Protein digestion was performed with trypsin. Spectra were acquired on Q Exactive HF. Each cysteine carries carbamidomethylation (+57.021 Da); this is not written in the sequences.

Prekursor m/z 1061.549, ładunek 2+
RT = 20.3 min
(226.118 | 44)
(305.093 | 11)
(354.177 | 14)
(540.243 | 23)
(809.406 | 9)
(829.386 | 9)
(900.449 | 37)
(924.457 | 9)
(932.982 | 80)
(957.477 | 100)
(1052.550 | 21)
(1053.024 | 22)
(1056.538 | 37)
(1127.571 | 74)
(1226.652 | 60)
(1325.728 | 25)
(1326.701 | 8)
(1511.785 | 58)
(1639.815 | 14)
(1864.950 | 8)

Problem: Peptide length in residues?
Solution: Length: 21 residues.

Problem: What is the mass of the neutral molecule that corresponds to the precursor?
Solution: 2121.083 Da, the result of (m/z minus 1.00728) times 2.

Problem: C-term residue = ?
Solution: Lysine (K).

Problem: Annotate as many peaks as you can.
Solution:
900.45 y_9
957.48 y_10 +G
1056.54 y_11 +V
1127.57 y_12 +A
1226.65 y_13 +V
1325.73 y_14 +V
1511.79 y_16 +GE
1639.82 y_17 +Q
1864.95 y_19 +PQ
932.98 y_19^2
924.46 b_18^2
1052.55 parent-H2O^2
1053.02 parent-NH3^2
226.12 internal PQ
354.18 internal PQQ
540.24 internal PQQGE

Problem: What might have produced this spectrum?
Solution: EKPQQGEVVAVGPGARDEAGK
Certainty: 0.99

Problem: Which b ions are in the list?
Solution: b18.

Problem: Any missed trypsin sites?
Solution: Uncut after R16; total 1.

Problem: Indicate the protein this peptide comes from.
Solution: Co-chaperonin GroES (groES, A0A1I7MY54, Hyphomicrobium facile), residues 33 to 53.

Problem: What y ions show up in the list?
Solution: y9, y10, y11, y12, y13, y14, y16, y17 and y19.